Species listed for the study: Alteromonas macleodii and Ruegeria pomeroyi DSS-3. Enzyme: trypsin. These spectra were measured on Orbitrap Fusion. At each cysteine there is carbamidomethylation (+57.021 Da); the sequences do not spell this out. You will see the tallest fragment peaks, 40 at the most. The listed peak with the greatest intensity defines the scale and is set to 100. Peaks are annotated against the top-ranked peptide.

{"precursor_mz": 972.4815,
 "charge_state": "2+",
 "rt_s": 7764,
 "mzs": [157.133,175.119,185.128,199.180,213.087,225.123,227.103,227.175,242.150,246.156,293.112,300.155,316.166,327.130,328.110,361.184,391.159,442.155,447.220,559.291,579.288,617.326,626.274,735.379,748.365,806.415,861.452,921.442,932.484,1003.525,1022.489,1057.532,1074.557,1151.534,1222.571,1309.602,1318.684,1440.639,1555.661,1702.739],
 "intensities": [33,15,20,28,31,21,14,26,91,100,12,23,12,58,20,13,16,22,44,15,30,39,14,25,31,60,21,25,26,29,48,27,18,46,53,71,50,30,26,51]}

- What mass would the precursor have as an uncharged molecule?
  1942.948 Da, the result of (m/z minus 1.00728) times 2.

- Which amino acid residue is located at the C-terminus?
  N = asparagine.

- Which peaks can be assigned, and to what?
  447.220 (y4), 617.326 (y6), 748.365 (y7), 861.452 (y8), 932.484 (y9), 1003.525 (y10), 1074.557 (y11), 1318.684 (y13), 185.128 (b2), 300.155 (b3), 626.274 (b6), 1057.532 (y11-NH3), 157.133 (a2), 316.166 (int. PFA), 327.130 (int. PDN), 442.155 (int. DPDN)

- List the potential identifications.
  * AIDPDNPFAAALMGLKEGN (99%)
Further peaks fit a co-eluting peptide: LQFDMSAETDAGVAFDAR, charge 2, m/z 972.44; its peaks: 175.119 (y1), 242.150 (b2), 246.156 (y2), 361.184 (y3), 579.288 (y5), 735.379 (y7), 806.415 (y8), 921.442 (y9), 1022.489 (y10), 1151.534 (y11), 1222.571 (y12), 1309.602 (y13), 1440.639 (y14), 1555.661 (y15), 1702.739 (y16)